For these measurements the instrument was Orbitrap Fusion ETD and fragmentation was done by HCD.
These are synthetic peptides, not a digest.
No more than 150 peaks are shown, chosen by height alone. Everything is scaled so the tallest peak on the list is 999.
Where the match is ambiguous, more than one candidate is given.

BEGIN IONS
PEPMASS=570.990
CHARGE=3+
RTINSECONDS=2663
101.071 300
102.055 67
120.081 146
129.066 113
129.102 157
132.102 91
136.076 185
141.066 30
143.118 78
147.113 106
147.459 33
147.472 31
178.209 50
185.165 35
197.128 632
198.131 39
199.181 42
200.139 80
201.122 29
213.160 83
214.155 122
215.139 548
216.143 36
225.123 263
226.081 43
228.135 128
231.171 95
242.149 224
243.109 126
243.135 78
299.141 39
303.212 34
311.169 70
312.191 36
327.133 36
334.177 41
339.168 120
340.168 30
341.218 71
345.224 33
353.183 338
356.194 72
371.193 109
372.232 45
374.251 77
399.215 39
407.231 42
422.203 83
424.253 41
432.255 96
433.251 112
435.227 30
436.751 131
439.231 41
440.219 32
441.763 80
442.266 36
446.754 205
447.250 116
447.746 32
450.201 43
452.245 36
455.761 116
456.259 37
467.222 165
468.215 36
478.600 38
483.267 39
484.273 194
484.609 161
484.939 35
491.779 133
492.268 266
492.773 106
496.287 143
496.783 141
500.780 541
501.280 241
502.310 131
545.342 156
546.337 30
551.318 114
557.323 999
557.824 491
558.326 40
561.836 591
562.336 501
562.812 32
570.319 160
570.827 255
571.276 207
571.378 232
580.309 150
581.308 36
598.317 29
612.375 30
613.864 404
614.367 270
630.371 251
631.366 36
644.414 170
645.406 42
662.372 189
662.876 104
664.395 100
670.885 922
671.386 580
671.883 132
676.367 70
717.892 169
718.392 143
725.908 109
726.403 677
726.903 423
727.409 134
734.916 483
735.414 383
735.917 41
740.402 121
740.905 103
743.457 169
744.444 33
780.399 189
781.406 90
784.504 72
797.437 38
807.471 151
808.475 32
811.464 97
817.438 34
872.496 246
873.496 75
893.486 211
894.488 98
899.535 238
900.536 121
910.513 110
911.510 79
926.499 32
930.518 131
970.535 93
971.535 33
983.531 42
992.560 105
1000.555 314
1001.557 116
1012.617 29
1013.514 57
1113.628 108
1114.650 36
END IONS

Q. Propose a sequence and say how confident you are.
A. ELQNLIQELQQARK, probability 0.99

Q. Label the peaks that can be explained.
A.
mz,ion
101.07,imm(Q)
102.06,a1
129.10,y1-H2O
147.11,y1
200.14,int. NL-CO
214.16,int. LQ-CO
215.14,a2
216.14,a2 M+1
225.12,b2-H2O
228.14,int. NL
242.15,int. LQ
243.11,int. QN
243.14,b2
303.21,y2
341.22,int. NLI
353.18,b3-H2O
356.19,int. LQN
371.19,b3
372.23,y6(2+)
374.25,y3
436.75,y7(2+)
467.22,b4-H2O
468.22,b4-NH3
484.27,int. LIQE
491.78,y8-H2O(2+)
492.27,y8-NH3(2+)
492.77,y8-NH3(2+) M+1
500.78,y8(2+)
501.28,y8(2+) M+1
502.31,y4
557.32,y9(2+)
557.82,y9(2+) M+1
558.33,y9(2+) M+2
570.32,a5
580.31,b5-H2O
581.31,b5-H2O M+1
598.32,b5
613.86,y10(2+)
614.37,y10(2+) M+1
630.37,y5
631.37,y5 M+1
662.37,y11-NH3(2+)
662.88,y11-NH3(2+) M+1
670.89,y11(2+)
671.39,y11(2+) M+1
671.88,y11(2+) M+2
725.91,y12-H2O(2+)
734.92,y12(2+)
735.41,y12(2+) M+1
735.92,y12(2+) M+2
743.46,y6
872.50,y7
873.50,y7 M+1
983.53,y8-NH3
1000.56,y8
1001.56,y8 M+1
1113.63,y9
1114.65,y9 M+1

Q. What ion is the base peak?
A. The m/z 557.323 peak is y9(2+), meaning the last 9 residues (IQELQQARK), charge 2+.

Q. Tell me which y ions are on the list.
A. y1, y2, y3, y4, y5, y6, y7, y8, y9, y10, y11 and y12.

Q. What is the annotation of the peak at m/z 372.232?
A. m/z: 372.232 | Ion: y6(2+) | Description: the last 6 residues (LQQARK), charge 2+

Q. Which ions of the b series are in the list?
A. b2, b3 and b5.